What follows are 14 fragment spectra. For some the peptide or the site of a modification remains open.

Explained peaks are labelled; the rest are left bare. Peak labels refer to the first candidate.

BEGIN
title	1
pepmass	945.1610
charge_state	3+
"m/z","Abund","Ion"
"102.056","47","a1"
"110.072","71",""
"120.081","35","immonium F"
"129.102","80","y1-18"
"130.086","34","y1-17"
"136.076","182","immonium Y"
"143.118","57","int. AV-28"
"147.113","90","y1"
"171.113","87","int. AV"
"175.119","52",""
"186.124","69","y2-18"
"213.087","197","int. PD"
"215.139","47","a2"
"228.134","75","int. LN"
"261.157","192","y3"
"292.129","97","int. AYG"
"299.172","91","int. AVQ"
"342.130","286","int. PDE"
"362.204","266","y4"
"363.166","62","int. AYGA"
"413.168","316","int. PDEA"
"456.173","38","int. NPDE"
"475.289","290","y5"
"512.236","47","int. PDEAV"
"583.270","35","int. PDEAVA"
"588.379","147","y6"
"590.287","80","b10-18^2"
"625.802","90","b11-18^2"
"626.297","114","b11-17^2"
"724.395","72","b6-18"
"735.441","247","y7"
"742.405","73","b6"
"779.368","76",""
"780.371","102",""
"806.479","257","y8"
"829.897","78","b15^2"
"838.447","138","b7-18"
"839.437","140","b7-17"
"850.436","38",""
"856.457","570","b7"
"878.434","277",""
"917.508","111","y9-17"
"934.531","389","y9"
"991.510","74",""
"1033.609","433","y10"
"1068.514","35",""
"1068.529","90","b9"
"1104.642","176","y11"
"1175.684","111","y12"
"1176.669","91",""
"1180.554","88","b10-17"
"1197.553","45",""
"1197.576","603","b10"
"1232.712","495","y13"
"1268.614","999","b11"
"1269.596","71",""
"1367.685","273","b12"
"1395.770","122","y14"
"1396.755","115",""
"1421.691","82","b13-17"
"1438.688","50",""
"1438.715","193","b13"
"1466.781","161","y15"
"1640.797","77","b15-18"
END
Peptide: ELNK[Carbamidomethyl]SINPDEAVAYGAAVQAFILTGGK (prob. 50%); else [Carbamidomethyl]-ELNKSINPDEAVAYGAAVQAFILTGGK (prob. 20%)
Neutral mass: 2832.461 Da

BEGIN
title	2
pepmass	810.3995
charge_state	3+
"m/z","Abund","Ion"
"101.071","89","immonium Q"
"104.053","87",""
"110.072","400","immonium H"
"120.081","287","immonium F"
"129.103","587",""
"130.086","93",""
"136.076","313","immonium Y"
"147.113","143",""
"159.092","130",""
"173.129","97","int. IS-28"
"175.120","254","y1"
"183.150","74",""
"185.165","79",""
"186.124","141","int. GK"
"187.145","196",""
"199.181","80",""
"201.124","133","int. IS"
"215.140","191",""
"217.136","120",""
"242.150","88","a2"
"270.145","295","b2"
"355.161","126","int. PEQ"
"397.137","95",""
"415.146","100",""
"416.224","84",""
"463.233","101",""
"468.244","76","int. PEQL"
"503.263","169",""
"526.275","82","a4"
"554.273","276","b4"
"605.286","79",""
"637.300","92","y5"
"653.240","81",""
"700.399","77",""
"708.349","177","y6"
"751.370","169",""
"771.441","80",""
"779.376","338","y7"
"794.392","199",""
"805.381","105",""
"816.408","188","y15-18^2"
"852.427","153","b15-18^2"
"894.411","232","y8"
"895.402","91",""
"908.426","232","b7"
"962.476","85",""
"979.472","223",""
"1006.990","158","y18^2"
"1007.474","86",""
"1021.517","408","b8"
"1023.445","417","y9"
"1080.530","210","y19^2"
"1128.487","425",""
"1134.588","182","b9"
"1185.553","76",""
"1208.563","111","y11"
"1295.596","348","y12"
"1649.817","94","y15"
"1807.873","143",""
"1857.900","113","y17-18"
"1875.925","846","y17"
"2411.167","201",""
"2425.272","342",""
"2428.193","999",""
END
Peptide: [Formyl]-QLFHPEQLISGKEDAANNYAR (prob. 85%)
Theoretical neutral mass: 2428.1771 Da
Neutral mass: 2428.177 Da

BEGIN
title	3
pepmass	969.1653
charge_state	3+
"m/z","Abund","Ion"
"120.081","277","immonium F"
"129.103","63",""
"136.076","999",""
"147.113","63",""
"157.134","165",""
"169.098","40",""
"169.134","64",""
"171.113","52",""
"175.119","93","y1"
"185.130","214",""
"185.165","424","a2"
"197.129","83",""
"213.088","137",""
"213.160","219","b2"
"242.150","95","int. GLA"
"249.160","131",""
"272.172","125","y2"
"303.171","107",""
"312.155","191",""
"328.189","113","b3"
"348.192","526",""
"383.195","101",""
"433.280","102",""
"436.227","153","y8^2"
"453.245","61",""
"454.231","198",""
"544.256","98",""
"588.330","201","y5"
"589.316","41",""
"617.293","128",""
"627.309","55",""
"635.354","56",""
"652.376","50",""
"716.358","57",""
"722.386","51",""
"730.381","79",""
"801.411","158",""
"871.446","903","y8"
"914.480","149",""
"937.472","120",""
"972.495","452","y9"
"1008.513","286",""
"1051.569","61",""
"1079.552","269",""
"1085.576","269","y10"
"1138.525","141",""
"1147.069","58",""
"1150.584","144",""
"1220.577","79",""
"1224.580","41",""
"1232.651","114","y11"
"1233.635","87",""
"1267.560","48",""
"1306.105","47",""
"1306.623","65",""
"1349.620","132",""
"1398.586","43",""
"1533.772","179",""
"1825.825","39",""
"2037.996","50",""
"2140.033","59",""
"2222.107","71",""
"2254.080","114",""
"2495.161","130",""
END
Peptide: VLDN[Deamidated]GLATLQDLGTNFFLTPADMGKPR (prob. 75%); else VLDNGLATLQDLGTNFFLTPADMGKPR isolated at M+1 (prob. 10%)
Neutral mass: 2904.474 Da

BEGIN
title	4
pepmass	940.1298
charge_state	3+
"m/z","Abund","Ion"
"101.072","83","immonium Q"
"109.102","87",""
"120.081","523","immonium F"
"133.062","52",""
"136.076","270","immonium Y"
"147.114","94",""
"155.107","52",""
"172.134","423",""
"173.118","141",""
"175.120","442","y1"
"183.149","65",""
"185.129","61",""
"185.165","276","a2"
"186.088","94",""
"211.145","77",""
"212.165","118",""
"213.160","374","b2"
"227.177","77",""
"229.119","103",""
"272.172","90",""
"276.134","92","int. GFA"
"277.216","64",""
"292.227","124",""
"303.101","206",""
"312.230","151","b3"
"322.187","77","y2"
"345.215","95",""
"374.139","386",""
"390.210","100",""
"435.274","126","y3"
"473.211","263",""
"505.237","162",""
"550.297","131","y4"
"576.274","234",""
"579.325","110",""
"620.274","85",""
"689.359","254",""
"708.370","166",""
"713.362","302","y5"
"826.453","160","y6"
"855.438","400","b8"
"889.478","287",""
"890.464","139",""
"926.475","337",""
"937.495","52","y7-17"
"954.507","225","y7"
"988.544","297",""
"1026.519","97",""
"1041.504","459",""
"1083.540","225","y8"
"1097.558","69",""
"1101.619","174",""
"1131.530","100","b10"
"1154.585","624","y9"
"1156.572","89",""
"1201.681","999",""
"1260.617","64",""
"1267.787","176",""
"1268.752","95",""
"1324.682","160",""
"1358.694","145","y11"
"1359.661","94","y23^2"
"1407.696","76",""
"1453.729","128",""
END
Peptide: VLVLDEADEM[Oxidation]LSQGFAEQIYDIFR isolated at M+1 (prob. 98%)
Theoretical neutral mass: 2816.3579 Da
Neutral mass: 2817.368 Da (M+1 peak)

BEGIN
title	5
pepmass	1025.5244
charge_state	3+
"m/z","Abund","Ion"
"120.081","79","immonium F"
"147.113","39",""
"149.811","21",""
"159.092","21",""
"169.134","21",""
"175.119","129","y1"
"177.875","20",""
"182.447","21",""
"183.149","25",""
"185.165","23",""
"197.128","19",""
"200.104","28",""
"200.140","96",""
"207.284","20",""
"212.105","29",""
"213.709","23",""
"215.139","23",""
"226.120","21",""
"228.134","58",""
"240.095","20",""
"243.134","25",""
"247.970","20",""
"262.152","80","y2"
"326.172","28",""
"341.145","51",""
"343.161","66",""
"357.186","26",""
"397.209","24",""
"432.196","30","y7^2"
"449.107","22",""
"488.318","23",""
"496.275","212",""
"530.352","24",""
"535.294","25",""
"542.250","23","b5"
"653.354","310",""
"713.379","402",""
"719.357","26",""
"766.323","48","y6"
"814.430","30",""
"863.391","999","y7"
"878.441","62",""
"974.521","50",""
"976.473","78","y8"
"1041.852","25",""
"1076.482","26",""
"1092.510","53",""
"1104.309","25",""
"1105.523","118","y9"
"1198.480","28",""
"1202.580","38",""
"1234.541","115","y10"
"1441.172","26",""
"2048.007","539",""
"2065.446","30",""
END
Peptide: LSPQ[Deamidated]DLVGVNKDTFLVLEELPPEYDSR (prob. 50%); else LSPQDLVGVN[Deamidated]KDTFLVLEELPPEYDSR (prob. 20%); else LSPQDLVGVNKDTFLVLEELPPEYDSR isolated at M+1 (prob. 20%)
Neutral mass: 3073.551 Da

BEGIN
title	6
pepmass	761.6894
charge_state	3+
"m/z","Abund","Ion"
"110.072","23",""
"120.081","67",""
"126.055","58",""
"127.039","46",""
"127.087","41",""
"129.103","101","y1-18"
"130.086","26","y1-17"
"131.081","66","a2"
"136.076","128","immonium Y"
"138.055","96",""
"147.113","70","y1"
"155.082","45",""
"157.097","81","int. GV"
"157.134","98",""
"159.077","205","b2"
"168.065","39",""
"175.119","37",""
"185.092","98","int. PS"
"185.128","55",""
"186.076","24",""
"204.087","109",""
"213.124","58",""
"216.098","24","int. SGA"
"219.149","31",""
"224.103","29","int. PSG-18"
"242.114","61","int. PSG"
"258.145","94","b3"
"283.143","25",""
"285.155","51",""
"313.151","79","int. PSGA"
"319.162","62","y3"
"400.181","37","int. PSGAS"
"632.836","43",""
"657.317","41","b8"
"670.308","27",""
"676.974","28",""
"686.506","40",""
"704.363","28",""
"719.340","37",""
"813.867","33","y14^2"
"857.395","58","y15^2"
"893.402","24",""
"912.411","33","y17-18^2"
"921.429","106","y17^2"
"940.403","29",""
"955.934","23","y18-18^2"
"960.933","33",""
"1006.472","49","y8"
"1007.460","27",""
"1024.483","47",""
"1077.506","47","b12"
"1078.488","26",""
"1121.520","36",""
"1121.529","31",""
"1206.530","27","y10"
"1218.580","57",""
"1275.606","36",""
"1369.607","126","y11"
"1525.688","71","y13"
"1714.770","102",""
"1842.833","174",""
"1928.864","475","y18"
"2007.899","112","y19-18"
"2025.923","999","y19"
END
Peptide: SAVPSGASTGVYEAC[Propionamide]ELRDGDK (prob. 70%)
Neutral mass: 2282.046 Da

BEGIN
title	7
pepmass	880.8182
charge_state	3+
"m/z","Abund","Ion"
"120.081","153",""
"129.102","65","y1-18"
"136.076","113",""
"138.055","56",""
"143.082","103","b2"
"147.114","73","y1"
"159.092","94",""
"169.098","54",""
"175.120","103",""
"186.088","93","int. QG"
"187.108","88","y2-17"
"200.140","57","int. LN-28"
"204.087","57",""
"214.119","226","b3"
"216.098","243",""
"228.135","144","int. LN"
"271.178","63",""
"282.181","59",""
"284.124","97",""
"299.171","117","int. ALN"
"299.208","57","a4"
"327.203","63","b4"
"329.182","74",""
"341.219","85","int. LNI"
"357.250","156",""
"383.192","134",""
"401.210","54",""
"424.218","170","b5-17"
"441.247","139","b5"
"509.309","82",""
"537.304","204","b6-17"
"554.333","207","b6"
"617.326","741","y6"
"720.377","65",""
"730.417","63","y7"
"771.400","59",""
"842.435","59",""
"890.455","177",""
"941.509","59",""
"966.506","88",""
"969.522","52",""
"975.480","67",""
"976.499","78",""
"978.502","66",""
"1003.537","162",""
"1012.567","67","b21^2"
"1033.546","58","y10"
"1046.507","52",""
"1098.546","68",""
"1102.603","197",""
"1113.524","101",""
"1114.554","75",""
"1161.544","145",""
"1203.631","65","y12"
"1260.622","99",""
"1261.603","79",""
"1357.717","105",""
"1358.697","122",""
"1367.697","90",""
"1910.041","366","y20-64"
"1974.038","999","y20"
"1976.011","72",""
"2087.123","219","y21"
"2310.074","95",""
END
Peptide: AAALNIIPSTTGAAK[Carbamidomethyl]AVGM[Oxidation]VIPSTQGK (prob. 35%)
Neutral mass: 2639.433 Da

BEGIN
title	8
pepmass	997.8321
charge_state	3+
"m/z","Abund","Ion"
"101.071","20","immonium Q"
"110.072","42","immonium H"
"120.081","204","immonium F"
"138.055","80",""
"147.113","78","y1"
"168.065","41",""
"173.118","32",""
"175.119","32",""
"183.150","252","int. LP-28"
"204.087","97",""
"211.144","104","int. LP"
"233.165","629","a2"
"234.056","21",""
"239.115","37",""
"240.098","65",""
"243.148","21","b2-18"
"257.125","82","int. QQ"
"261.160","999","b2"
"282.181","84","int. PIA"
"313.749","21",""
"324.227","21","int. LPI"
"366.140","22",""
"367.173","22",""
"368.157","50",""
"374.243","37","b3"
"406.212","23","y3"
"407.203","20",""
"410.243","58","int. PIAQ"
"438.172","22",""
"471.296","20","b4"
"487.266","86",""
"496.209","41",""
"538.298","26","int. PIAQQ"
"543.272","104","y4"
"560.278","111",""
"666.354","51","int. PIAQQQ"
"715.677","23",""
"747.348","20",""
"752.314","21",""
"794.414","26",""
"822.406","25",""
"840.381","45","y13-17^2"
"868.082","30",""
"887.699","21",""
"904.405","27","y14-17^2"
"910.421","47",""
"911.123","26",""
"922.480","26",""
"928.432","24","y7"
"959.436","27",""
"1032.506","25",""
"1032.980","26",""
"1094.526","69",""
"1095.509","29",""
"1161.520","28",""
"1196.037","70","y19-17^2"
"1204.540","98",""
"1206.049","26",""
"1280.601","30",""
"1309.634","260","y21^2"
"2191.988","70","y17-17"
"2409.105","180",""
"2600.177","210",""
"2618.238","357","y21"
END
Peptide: LFLPIAQQQQQQQQQQQQ[Deamidated]QQHMQK (prob. 30%); else LFLPIAQQQQQQQQQQQQQ[Deamidated]QHMQK (prob. 20%); else LFLPIAQQQQQQQQQQQQQQ[Deamidated]HMQK (prob. 20%)
Neutral mass: 2990.474 Da

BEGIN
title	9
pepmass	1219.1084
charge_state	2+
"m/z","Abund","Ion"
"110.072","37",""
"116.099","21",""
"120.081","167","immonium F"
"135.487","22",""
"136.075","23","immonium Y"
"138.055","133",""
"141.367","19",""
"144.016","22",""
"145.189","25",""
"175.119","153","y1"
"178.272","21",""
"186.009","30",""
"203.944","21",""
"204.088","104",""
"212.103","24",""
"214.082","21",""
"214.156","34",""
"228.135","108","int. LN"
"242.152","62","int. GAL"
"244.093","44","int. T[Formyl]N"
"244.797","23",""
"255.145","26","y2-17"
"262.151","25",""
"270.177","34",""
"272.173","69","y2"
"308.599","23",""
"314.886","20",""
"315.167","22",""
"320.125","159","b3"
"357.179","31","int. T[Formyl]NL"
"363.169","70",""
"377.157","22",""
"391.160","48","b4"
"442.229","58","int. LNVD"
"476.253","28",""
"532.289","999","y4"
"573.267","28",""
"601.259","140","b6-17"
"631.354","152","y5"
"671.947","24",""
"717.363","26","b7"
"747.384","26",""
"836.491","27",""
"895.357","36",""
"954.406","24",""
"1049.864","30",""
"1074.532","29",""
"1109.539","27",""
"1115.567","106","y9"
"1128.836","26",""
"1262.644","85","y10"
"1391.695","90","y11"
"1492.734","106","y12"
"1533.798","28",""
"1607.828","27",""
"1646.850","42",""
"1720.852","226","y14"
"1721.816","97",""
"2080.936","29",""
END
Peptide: FDGALNVDLTEFQT[Formyl]NLVPYPR (prob. 85%)
Theoretical neutral mass: 2436.1961 Da
Neutral mass: 2436.202 Da

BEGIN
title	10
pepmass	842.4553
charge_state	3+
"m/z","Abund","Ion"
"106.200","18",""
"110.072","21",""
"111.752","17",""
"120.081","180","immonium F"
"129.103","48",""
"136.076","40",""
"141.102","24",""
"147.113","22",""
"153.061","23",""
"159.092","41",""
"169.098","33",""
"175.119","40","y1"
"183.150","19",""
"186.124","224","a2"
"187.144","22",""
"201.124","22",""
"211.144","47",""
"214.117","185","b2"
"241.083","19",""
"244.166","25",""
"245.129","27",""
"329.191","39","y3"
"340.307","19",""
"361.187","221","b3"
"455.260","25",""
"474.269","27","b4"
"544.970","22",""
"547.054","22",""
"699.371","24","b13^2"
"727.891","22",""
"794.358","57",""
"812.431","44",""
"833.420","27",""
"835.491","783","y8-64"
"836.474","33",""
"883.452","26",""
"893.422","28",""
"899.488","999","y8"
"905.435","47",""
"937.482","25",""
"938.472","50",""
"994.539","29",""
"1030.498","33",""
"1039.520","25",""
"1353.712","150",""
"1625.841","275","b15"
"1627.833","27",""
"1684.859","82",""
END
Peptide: NVFIIGATNRPDVLDPAVM[Oxidation]RPGR isolated at M+1 (prob. 85%)
Theoretical neutral mass: 2523.3380 Da
Neutral mass: 2524.344 Da (M+1 peak)

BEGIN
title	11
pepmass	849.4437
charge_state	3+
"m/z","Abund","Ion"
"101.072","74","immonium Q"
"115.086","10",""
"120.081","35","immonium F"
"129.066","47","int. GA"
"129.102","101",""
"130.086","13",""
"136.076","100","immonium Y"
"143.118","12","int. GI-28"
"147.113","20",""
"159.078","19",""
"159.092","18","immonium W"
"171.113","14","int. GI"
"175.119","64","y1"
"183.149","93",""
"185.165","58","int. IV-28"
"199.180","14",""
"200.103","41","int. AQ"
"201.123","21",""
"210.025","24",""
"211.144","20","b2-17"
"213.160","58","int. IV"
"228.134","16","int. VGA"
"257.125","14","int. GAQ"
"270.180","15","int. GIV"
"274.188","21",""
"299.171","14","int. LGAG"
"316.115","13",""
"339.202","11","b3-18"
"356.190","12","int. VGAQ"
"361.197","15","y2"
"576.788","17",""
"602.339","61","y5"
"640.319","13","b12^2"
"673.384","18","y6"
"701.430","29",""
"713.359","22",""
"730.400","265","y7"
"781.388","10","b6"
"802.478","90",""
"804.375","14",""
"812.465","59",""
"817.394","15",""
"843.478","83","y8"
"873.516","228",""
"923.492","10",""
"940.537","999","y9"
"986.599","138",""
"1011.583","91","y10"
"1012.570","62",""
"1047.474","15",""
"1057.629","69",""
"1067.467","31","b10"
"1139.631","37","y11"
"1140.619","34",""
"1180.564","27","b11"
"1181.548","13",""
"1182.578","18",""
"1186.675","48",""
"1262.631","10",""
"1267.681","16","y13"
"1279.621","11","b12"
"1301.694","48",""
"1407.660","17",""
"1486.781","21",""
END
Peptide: VKENFYGGN[Deamidated]GIVGAQAPLGAGLAWR (prob. 90%)
Theoretical neutral mass: 2545.3078 Da
Neutral mass: 2545.309 Da

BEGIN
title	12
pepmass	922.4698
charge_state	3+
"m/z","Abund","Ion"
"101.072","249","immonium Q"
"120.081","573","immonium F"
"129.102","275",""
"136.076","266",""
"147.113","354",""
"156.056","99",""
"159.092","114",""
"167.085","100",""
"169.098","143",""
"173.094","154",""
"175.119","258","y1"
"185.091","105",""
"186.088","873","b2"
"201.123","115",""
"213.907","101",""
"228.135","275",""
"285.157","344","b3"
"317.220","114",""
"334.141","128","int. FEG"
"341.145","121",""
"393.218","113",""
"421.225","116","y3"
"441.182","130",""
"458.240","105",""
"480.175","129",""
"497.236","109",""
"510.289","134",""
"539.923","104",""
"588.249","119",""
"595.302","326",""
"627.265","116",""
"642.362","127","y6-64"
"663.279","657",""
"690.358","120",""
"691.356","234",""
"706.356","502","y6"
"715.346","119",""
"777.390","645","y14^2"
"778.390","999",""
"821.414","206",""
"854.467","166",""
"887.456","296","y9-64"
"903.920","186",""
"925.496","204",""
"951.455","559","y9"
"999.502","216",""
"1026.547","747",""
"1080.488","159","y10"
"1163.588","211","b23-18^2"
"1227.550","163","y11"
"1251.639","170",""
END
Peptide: GQVLEVDGDKAVVQVFEGTSGIDVM[Oxidation]R isolated at M+1 (prob. 90%)
Theoretical neutral mass: 2763.3749 Da
Neutral mass: 2764.388 Da (M+1 peak)

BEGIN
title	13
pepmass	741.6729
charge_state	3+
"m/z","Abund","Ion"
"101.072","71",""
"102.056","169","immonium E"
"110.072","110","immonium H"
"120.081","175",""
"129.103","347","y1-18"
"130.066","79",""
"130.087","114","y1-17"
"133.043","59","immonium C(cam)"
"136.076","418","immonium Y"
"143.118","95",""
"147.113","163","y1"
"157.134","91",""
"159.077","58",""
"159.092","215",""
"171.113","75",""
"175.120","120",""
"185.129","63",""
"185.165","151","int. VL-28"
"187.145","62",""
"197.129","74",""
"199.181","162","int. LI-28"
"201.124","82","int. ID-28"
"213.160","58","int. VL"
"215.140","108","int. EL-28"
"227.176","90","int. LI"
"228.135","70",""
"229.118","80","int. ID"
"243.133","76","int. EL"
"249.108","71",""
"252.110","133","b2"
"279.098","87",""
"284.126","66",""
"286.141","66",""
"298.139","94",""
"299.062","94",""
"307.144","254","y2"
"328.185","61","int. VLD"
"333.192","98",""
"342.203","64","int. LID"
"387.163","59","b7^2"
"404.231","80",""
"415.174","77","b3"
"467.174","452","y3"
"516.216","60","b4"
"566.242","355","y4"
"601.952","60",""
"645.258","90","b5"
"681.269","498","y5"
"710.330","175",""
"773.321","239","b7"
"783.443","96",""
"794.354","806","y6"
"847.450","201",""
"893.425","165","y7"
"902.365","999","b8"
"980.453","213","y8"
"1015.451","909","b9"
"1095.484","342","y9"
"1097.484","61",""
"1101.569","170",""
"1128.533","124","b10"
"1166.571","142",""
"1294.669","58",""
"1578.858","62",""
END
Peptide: GH[Carbamidomethyl]YTEGAELIDSVLDVC[Carbamidomethyl]C[Carbamidomethyl]K (prob. 65%); else [Carbamidomethyl]-GHYTEGAELIDSVLDVC[Carbamidomethyl]C[Carbamidomethyl]K (prob. 10%)
Neutral mass: 2221.997 Da

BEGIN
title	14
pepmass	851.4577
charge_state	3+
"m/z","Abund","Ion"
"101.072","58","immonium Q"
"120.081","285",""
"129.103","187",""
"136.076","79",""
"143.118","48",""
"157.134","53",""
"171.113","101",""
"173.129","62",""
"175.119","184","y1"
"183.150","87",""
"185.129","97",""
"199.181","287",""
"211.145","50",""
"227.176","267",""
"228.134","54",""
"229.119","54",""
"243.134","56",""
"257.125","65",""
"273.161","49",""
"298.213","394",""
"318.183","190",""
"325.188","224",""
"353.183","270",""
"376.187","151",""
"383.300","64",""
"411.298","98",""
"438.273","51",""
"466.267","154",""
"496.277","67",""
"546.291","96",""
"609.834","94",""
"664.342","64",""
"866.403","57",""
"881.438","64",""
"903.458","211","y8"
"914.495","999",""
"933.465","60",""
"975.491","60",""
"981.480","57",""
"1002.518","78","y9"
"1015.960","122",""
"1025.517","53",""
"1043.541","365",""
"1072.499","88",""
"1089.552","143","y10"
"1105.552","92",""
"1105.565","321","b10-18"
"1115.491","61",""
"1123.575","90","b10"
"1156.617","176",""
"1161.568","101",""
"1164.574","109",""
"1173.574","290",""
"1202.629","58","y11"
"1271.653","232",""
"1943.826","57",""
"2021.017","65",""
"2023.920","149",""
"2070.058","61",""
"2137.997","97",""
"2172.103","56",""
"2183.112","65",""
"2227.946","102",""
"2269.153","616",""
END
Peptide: APVEQQQQLTLLLSVEEANTIAR isolated at M+1 (prob. 85%)
Theoretical neutral mass: 2550.3653 Da
Neutral mass: 2551.351 Da (M+1 peak)

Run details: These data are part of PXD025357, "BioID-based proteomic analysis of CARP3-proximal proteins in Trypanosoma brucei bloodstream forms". Source organism: Trypanosoma brucei. Peptides were produced with trypsin as the protease. Measurements were performed with Q Exactive as the instrument. Charge deconvolution was applied to those fragments whose charge was readable.